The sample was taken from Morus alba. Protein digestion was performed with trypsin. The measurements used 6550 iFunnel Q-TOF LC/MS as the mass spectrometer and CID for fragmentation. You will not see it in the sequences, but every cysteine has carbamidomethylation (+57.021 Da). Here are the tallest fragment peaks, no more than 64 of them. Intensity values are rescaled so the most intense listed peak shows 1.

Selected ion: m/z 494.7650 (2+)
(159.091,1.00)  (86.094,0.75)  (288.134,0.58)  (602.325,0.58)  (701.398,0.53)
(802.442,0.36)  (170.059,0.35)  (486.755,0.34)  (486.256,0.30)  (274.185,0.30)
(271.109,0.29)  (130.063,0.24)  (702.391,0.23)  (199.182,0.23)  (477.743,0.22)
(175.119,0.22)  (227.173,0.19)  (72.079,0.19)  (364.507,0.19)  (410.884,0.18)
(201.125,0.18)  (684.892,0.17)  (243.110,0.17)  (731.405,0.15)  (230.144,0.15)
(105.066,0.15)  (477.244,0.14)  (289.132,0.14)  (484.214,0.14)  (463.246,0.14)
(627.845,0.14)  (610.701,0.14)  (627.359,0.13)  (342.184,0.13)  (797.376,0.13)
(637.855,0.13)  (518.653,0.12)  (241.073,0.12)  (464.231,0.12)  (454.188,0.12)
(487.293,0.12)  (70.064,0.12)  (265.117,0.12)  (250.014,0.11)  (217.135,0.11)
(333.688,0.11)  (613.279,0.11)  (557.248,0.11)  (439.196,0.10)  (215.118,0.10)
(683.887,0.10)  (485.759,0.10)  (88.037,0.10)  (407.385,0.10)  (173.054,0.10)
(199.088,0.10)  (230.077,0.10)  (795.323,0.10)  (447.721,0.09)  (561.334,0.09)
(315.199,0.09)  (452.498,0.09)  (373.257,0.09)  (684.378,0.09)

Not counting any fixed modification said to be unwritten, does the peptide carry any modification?
The answer is no.

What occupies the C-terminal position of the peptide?
R, arginine.

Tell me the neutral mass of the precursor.
In daltons, 987.515, from (m/z − 1.00728) × 2.

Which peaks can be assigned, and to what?
175.12 -> y1 | 274.19 -> y2 | 373.26 -> y3 | 487.29 -> y4 | 602.33 -> y5 | 701.40 -> y6 | 802.44 -> y7 | 288.13 -> b2 | 484.21 -> b4-H2O | 797.38 -> b7-NH3 | 485.76 -> p-H2O 2+ | 486.26 -> p-NH3 2+ | 72.08 -> Imm-V | 159.09 -> Imm-W | 486.76 -> p-NH3 2+ isotope

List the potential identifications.
WTVDNVVR (almost certain)